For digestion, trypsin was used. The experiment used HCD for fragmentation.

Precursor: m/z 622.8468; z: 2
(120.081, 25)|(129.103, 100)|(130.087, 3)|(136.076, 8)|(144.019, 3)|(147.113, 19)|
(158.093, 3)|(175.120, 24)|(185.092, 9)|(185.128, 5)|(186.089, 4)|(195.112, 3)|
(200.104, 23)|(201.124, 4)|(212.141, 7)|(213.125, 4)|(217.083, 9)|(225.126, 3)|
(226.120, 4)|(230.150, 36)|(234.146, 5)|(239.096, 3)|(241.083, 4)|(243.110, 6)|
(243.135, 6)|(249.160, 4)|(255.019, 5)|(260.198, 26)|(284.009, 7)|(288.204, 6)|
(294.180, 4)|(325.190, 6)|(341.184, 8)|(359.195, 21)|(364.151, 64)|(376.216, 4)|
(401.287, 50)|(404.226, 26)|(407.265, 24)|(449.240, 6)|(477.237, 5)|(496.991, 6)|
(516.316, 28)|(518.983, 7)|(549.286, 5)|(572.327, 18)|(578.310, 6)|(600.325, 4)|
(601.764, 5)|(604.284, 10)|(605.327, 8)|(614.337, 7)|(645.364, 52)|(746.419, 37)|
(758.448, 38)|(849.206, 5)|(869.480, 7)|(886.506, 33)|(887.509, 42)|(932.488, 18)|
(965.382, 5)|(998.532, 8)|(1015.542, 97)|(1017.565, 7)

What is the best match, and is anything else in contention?
TKEQIEN(deam)LLR, probability 99%

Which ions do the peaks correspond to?
175.120 -> y1 +R, 288.204 -> y2 +L, 401.287 -> y3 +L, 516.316 -> y4 +N(deam), 645.364 -> y5 +E, 758.448 -> y6 +I, 886.506 -> y7 +Q, 1015.542 -> y8 +E, 572.327 -> y9^2 +K, 230.150 -> b2 +TK, 359.195 -> b3 +E, 600.325 -> b5 +QI, 158.093 -> y1-NH3, 869.480 -> y7-NH3, 998.532 -> y8-NH3, 212.141 -> b2-H2O, 213.125 -> b2-NH3, 341.184 -> b3-H2O, 614.337 -> precursor-NH3^2, 225.126 -> internal-IE-H2O, 243.135 -> internal-IE

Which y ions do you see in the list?
y1, y2, y3, y4, y5, y6, y7, y8 and y9.

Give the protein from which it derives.
Glucose 1,6-bisphosphate synthase (PGM2L1, Q6PCE3), residues 41 to 50.

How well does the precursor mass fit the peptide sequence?
Calc. m/z 622.8459, error +1.5 ppm.